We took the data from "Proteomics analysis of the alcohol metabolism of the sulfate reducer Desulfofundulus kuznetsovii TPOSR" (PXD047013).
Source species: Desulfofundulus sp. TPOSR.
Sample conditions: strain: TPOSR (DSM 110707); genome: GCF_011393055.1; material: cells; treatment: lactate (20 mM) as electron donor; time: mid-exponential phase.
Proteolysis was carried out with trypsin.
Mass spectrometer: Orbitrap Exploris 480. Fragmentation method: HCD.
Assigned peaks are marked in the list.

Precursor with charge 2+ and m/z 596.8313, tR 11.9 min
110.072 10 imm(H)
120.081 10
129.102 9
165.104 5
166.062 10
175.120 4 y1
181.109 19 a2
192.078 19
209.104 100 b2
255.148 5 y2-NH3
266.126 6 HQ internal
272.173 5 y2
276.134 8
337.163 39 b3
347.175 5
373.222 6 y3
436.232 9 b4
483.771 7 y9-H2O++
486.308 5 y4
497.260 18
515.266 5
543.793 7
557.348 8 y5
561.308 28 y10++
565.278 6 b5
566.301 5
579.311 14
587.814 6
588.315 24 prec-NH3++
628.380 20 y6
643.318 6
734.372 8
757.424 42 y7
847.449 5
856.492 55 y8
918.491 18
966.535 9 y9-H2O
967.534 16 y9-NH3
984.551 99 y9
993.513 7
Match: AHQVEAAITPR [99%]
PTMs: none | Theoretical neutral mass: 1191.6360 Da | Precursor error: +10.1 ppm | Share of listed intensity explained: 76% | Backbone bonds with an ion: 10 of 10 | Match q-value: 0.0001 | Protein match: Aminotransferase (SAMN02745219_02827, A0A1M6KAC3) | Neutral mass: 1191.648 Da | Order not fixed by the main ion series: none